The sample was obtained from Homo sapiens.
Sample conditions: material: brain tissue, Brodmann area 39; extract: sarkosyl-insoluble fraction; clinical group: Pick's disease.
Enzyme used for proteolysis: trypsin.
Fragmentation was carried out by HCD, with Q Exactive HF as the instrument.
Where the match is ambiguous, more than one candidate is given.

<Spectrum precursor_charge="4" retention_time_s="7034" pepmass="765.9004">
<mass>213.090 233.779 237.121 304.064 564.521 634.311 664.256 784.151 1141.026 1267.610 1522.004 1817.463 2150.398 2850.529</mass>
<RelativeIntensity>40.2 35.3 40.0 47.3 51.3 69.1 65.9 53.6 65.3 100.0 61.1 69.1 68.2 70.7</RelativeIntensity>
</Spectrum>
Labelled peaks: -
Plausible peptides: none found
Neutral mass: 3059.572 Da